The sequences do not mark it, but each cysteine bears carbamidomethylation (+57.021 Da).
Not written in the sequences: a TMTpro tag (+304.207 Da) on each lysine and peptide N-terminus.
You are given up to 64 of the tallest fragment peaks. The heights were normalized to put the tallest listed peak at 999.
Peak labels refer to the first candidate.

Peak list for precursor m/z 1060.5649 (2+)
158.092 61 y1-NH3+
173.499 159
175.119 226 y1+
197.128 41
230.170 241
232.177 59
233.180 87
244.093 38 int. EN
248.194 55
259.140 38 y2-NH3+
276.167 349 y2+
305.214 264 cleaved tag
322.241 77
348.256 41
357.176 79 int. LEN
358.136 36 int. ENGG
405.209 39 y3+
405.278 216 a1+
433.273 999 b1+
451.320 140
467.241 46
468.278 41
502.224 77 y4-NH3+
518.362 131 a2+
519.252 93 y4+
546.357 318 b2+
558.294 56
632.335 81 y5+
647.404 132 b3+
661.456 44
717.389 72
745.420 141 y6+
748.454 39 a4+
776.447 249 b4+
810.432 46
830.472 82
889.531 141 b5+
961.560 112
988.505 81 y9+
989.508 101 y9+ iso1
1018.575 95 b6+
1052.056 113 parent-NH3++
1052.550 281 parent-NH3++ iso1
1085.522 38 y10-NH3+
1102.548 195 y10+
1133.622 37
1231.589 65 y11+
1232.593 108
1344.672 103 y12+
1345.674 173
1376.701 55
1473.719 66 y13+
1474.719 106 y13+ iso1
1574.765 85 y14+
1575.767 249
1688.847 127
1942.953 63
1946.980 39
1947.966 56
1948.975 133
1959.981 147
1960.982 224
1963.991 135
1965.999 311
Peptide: QITELENGGEILNETR
Confidence in the match: 99%
Chemical formula: C83[13C]7H151N23[15N]2O33 | Monoisotopic mass: 2119.1082 Da | Precursor error: +3.3 ppm | Intensity explained: 61% | Cleavages seen: 13 of 15 | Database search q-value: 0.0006 | Precursor neutral mass: 2119.115 Da

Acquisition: Material from Rattus norvegicus was analysed. The sample: material: whole brain. The peptides result from digestion with trypsin. Data were collected with HCD fragmentation on Orbitrap Fusion.